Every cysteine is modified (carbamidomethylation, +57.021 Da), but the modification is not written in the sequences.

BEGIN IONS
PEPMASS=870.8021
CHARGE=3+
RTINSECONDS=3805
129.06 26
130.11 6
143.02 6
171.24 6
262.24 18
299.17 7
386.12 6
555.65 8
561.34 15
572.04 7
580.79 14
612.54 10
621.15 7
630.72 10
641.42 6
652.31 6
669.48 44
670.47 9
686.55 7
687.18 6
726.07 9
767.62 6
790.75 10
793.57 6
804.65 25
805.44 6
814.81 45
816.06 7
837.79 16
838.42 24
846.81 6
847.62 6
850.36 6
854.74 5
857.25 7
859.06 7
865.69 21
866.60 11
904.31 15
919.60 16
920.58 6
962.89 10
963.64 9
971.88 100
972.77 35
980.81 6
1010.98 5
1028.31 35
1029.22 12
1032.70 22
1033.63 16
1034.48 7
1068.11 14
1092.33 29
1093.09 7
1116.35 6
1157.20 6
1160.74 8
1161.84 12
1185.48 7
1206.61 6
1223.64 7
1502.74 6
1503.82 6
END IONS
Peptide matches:
1. VAAGEKLPLTQDQVKLDGWAVESR (prob. 0.99)
Intensity explained: 54% | Bonds covered: 16 of 23 | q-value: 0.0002 | Taxon: Methylorubrum extorquens | Neutral mass: 2609.384 Da | Order taken from the database: V1-A2, P8-T10, G18-W19, A20-E22, S23-R24
Peak assignments:
ion	m/z
b2	171.24
y2	262.24
b4	299.17
y5	561.34
y10++	580.79
b12++	612.54
y11++	630.72
b7	669.48
b7 isotope	670.47
b14++	726.07
y7	804.65
y14++	816.06
b16++	846.81
b17++	904.31
y8	919.60
y8 isotope	920.58
y17++	971.88
b10	980.81
y18++	1028.31
y9	1032.70
y9 isotope	1033.63
y19++	1092.33
y10	1160.74
y21++	1185.48
b12	1223.64
y13	1502.74
y13 isotope	1503.82

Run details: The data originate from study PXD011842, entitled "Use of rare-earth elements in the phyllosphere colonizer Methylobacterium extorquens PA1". The sample was taken from Methylorubrum extorquens PA1. The peptides come from proteins digested with trypsin. Acquisition: HCD on Orbitrap Fusion. Fragment m/z values are accurate only to about 0.5.